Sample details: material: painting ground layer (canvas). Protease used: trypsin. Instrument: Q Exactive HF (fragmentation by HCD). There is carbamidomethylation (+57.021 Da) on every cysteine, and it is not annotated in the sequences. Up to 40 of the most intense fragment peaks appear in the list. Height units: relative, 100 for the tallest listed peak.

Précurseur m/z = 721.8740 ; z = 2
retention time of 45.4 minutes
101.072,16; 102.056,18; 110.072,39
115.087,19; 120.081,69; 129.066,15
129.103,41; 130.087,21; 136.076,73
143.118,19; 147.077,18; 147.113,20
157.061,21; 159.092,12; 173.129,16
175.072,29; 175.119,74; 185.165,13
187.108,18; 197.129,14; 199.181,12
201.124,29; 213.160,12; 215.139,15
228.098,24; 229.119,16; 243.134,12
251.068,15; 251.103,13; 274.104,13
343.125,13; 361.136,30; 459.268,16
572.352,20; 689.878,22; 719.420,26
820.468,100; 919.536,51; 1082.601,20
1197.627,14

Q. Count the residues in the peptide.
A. 13 residues.

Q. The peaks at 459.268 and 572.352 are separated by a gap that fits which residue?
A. Between the peaks lies a gap of 113.084, matching leucine or isoleucine (L/I), for which the residue mass is 113.084.

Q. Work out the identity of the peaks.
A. 175.119: y1 +R | 459.268: y4 +NGI | 572.352: y5 +I | 719.420: y6 +F | 820.468: y7 +T | 919.536: y8 +V | 1082.601: y9 +Y | 1197.627: y10 +D | 175.072: b2 +SS | 361.136: b4 +AD | 157.061: b2-H2O | 228.098: b3-H2O | 343.125: b4-H2O | 147.077: a2 | 173.129: int VT-CO | 201.124: int VT | 274.104: int SAD | 120.081: immonium F | 136.076: immonium Y

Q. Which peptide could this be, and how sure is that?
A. SSADYVTFINGIR
Confidence: 0.99

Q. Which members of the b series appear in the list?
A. b2 and b4.

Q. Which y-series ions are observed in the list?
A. y1, y4, y5, y6, y7, y8, y9 and y10.

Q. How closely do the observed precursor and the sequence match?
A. Error +9.2 ppm vs. calculated m/z 721.8673.